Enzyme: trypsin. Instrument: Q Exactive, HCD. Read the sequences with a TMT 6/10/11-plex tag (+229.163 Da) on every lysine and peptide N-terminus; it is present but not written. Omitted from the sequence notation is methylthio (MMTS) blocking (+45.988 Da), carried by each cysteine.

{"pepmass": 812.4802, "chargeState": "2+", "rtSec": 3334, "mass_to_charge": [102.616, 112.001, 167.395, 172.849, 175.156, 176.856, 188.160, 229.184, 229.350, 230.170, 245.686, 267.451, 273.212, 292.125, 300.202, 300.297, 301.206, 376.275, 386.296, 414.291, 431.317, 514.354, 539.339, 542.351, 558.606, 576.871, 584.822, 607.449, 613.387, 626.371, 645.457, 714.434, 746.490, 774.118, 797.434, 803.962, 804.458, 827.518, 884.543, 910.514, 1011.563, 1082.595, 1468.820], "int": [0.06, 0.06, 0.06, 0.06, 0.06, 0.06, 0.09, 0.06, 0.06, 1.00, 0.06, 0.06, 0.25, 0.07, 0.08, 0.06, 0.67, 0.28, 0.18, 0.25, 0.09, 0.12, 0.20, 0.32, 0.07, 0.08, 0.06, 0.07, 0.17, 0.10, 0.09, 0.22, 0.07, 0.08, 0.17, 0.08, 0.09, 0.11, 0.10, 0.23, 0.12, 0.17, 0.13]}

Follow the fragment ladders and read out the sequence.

The precursor ion (m/z 812.4802, charge 2+) has a neutral mass of 1622.946 Da.

The y series is read from the C-terminus and starts from water plus a proton (19.018):
y1 376.275: +357.257 = K(+229.16)
y2 539.339: +163.064 = Y
y3 626.371: +87.032 = S
y5 797.434: +171.063 = a gap (could be G + N, in either order)
y6 910.514: +113.080 = L/I
y7 1011.563: +101.049 = T
y8 1082.595: +71.032 = A
Remainder from the last y ion to MH+: 541.36 = perhaps R + R, after taking off the terminal +229.16

Take a proton (1.007) as the start and read the b series from the N-terminus:
b1 301.206: +300.199 = A with the terminal +229.16
b2 414.291: +113.085 = L/I
b3 542.351: +128.060 = Q
b4 613.387: +71.036 = A
b5 714.434: +101.047 = T
b6 827.518: +113.084 = L/I
b7 884.543: +57.025 = G

From b 884.543, y 626.371 and the neutral mass: 114.05 = N

Answer: the peptide is ALQATLGNSYK, with calculated mass 1622.940 Da. The masses do not tell L from I, so that choice is not read from the ladders.

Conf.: 0.99
Explained peaks:
230.170  cleaved tag
273.212  a1
301.206  b1
376.275  y1
386.296  a2
414.291  b2
514.354  a3
539.339  y2
542.351  b3
613.387  b4
626.371  y3
714.434  b5
797.434  y5
803.962  precursor-NH3(2+)
804.458  precursor-NH3(2+) 13C
827.518  b6
884.543  b7
910.514  y6
1011.563  y7
1082.595  y8